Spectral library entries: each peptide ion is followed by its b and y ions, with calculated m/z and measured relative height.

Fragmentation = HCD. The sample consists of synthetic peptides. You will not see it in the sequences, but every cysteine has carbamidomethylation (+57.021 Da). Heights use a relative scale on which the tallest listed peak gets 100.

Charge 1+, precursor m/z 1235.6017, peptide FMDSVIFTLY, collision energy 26
279.116:9 <b2>
295.165:14 <y2>
394.143:58 <b3>
481.175:23 <b4>
580.244:100 <b5>
693.328:95 <b6>
840.396:72 <b7>
941.444:97 <b8>
1054.528:69 <b9>

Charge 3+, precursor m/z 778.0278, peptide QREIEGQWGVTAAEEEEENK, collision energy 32
147.113:3 <y1>
261.156:11 <y2>
285.167:2 <b2>
390.198:8 <y3>
414.210:3 <b3>
514.251:6 <b8++>
519.241:10 <y4>
527.294:7 <b4>
542.762:42 <b9++>
592.296:6 <b10++>
642.820:7 <b11++>
648.284:14 <y5>
656.336:19 <b5>
678.339:3 <b12++>
713.358:9 <b6>
713.857:2 <b13++>
777.326:18 <y6>
778.379:100 <b14++>
841.416:54 <b7>
906.369:28 <y7>
977.406:53 <y8>
1027.496:17 <b8>
1048.443:29 <y9>
1084.517:28 <b9>
1149.491:47 <y10>
1183.585:10 <b10>
1248.559:9 <y11>
1305.580:10 <y12>

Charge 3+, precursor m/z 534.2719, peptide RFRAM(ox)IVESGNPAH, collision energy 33
156.077:100 <y1>
227.114:4 <y2>
324.167:11 <y3>
510.276:5 <b8++>
553.792:2 <b9++>
582.303:13 <b10++>
639.325:82 <b11++>
687.851:14 <b12++>
711.306:1 <y7>
723.370:29 <b13++>

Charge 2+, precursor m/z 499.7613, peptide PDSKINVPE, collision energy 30
148.060:4 <y1>
213.087:4 <b2>
245.113:100 <y2>
300.119:2 <b3>
344.182:3 <y3>
377.708:3 <b7++>
426.235:4 <b8++>
428.214:6 <b4>
541.298:4 <b5>
655.341:7 <b6>
754.409:35 <b7>
786.436:3 <y7>
901.463:3 <y8>

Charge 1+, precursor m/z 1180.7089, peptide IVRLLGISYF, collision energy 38
166.086:3 <y1>
213.160:97 <b2>
329.150:14 <y2>
369.261:100 <b3>
482.345:23 <b4>
595.429:9 <b5>
652.450:26 <b6>
765.535:9 <b7>
852.567:14 <b8>
968.556:9 <y8>
1015.630:11 <b9>
1067.625:3 <y9>

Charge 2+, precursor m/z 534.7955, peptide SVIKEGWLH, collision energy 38
156.077:100 <y1>
187.108:28 <b2>
269.161:22 <y2>
385.203:13 <y6++>
441.745:6 <y7++>
455.240:6 <y3>
512.262:11 <y4>
641.304:16 <y5>
769.399:20 <y6>
882.483:10 <y7>

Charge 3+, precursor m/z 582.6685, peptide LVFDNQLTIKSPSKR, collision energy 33
175.119:10 <y1>
213.160:25 <b2>
390.246:2 <y3>
458.782:2 <y8++>
475.255:4 <b4>
487.299:10 <y4>
515.324:3 <y9++>
574.331:20 <y5>
579.354:3 <y10++>
636.375:20 <y11++>
693.889:24 <y12++>
702.426:15 <y6>
767.423:100 <y13++>
815.510:8 <y7>
816.957:13 <y14++>
916.557:20 <y8>
1029.641:6 <y9>

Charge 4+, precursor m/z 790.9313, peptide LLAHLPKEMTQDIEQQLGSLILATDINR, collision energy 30
175.119:3 <y1>
227.175:10 <b2>
289.162:5 <y2>
298.213:2 <b3>
402.246:19 <y3>
435.271:8 <b4>
517.273:18 <y4>
540.620:2 <b14+++>
548.355:17 <b5>
583.306:8 <b15+++>
618.321:51 <y5>
625.993:12 <b16+++>
663.687:9 <b17+++>
682.694:6 <b18+++>
689.358:100 <y6>
711.705:6 <b19+++>
745.905:15 <b13++>
802.442:95 <y7>
810.427:30 <b14++>
874.456:23 <b15++>
915.526:44 <y8>
938.485:54 <b16++>
995.027:9 <b17++>
1023.538:6 <b18++>
1028.610:7 <y9>
1067.054:17 <b19++>
1123.596:9 <b20++>
1172.663:14 <y11>
1180.138:3 <b21++>